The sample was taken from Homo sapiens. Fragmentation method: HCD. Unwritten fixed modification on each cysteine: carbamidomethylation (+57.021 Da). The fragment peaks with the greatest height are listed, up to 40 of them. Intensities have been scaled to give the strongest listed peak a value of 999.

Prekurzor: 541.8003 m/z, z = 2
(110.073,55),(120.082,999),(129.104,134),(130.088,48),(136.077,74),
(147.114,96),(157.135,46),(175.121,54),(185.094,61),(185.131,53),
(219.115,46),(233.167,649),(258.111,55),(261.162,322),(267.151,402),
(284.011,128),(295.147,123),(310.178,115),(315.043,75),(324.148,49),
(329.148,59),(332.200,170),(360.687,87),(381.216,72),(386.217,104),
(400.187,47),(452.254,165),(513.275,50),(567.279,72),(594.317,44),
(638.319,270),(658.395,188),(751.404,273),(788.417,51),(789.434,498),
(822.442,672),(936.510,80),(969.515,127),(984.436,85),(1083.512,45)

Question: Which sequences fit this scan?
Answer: LFAIADAAYK
Confidence: 0.99

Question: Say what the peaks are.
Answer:
- 120.082: Imm-F
- 822.442: y8
- 233.167: a2
- 261.162: b2
- 751.404: y7
- 638.319: y6
- 332.200: b3
- 452.254: y4
- 129.104: y1-H2O
- 969.515: y9
- 310.178: y2
- 147.114: y1
- 136.077: Imm-Y
- 381.216: y3
- 567.279: y5
- 329.148: internal-ADAA
- 258.111: internal-ADA
- 185.131: internal-AI
- 130.088: y1-NH3
- 157.135: internal-AI-CO
- 219.115: internal-FA

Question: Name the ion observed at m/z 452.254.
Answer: The signal at m/z 452.254 is annotated y4: the last 4 residues (AAYK), charge 1+.

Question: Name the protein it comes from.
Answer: Unconventional myosin-Id (MYO1D, O94832), residues 78 to 87.

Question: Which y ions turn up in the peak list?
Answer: y1, y2, y3, y4, y5, y6, y7, y8 and y9.

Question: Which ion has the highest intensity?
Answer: You are looking at Imm-F at m/z 120.082, which corresponds to the immonium ion of phenylalanine.